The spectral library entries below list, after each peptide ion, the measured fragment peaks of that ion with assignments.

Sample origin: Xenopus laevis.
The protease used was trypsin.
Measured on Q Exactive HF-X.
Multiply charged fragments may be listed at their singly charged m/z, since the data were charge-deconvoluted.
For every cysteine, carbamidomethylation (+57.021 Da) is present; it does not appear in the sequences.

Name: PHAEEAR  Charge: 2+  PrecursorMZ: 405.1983
add_peak(110.072, 292)[imm(H)] add_peak(112.087, 13)[imm(R-NH3)] add_peak(116.071, 10) add_peak(138.066, 20) add_peak(158.092, 32)[y1-NH3] add_peak(162.103, 55) add_peak(166.061, 218) add_peak(175.119, 87)[y1]
add_peak(181.108, 37)[int. HA-CO] add_peak(189.113, 15) add_peak(190.098, 10) add_peak(201.087, 23)[int. AE] add_peak(207.124, 124)[a2] add_peak(209.103, 90)[int. HA] add_peak(217.109, 15)[b2-H2O] add_peak(229.130, 26)[y2-NH3]
add_peak(235.119, 371)[b2] add_peak(246.156, 217)[y2] add_peak(306.156, 14)[b3] add_peak(320.135, 12)[int. HAE-H2O] add_peak(330.129, 18)[int. AEE] add_peak(338.146, 12)[int. HAE] add_peak(340.162, 14) add_peak(375.198, 63)[y3]
add_peak(467.189, 37)[int. HAEE] add_peak(486.230, 11)[y4-H2O] add_peak(504.241, 180)[y4] add_peak(538.225, 12) add_peak(558.251, 18)[y5-NH3] add_peak(564.243, 11)[b5] add_peak(575.278, 822)[y5] add_peak(585.263, 14)
add_peak(694.326, 27)[y6-H2O] add_peak(695.310, 11)[y6-NH3] add_peak(712.336, 1000)[y6] add_peak(722.320, 192) add_peak(791.379, 21) add_peak(809.390, 84)[precursor]
ID confidence: 99%

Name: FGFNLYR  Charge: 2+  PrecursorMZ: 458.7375
add_peak(103.054, 19) add_peak(120.081, 1000)[imm(F)] add_peak(129.102, 10) add_peak(132.081, 14) add_peak(136.076, 13)[imm(Y)] add_peak(158.092, 11)[y1-NH3] add_peak(175.119, 73)[y1] add_peak(177.102, 98)[a2]
add_peak(205.097, 96)[b2] add_peak(217.097, 13) add_peak(262.119, 24)[int. FN] add_peak(301.647, 10) add_peak(319.141, 25)[int. GFN] add_peak(321.156, 30)[y2-NH3] add_peak(338.182, 71)[y2] add_peak(434.240, 12)[y3-NH3]
add_peak(440.093, 28) add_peak(451.266, 84)[y3] add_peak(548.282, 59)[y4-NH3] add_peak(565.309, 229)[y4] add_peak(576.277, 15) add_peak(695.350, 27)[y5-NH3] add_peak(712.377, 204)[y5] add_peak(752.372, 33)[y6-NH3]
add_peak(769.398, 486)[y6]
ID confidence: 99%